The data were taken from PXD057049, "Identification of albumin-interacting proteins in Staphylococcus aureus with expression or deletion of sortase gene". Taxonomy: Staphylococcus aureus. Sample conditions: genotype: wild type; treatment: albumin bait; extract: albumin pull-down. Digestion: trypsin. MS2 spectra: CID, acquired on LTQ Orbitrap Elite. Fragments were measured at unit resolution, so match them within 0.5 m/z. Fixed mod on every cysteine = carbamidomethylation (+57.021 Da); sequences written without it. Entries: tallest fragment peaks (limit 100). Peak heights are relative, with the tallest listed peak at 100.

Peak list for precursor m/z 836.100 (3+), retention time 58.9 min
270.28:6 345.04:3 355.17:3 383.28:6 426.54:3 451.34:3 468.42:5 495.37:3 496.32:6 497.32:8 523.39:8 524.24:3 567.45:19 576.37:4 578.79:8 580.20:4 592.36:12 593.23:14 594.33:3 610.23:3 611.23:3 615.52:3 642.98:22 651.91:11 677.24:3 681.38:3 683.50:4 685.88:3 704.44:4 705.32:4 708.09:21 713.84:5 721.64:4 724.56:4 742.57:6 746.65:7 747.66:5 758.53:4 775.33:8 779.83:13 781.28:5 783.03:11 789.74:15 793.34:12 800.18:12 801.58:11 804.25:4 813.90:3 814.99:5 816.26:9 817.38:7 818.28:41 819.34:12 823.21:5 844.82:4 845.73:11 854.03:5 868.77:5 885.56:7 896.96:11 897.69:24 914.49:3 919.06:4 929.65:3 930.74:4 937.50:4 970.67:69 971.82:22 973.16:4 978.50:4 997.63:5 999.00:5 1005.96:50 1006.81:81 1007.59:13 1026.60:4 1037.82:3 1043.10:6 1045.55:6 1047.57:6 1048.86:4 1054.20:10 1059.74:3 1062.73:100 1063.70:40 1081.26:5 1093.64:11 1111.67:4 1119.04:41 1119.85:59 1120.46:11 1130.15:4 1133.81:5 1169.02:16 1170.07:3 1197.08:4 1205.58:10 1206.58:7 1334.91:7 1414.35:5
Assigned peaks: no ion series assigned
Putative peptide: no peptide assigned
Precursor neutral mass: 2505.278 Da